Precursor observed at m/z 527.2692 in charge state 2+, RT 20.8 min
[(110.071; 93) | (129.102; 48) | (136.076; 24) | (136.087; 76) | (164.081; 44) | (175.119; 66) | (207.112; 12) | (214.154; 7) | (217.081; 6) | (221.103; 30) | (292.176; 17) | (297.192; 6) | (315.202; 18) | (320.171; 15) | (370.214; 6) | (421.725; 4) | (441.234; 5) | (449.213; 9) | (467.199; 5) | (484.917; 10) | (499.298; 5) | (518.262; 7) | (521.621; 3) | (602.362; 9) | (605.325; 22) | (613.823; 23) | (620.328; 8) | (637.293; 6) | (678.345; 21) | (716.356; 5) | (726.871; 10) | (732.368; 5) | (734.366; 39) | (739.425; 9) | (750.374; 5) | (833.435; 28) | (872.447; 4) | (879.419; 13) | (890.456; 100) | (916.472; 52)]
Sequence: (+26)-HGVESTLER (prob. 85%)
Mods: an acetaldehyde adduct on the N-terminus
Calculated mass: 1052.5251 Da
Error: -1.2 ppm
Intensity explained: 67%
Backbone bonds with an ion: 7 of 8
Neutral mass: 1052.524 Da
Marked peaks:
* 110.071 = H immonium
* 136.087 = a1
* 164.081 = b1
* 175.119 = y1
* 217.081 = int. ES
* 221.103 = b2
* 292.176 = a3
* 320.171 = b3
* 449.213 = b4
* 518.262 = p-H2O(2+)
* 605.325 = y5
* 637.293 = b6
* 716.356 = y6-H2O
* 732.368 = b7-H2O
* 734.366 = y6
* 750.374 = b7
* 833.435 = y7
* 872.447 = y8-H2O
* 879.419 = b8
* 890.456 = y8

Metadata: The sample originates from Homo sapiens. The peptides result from digestion with trypsin. Note that fragmentation was by HCD.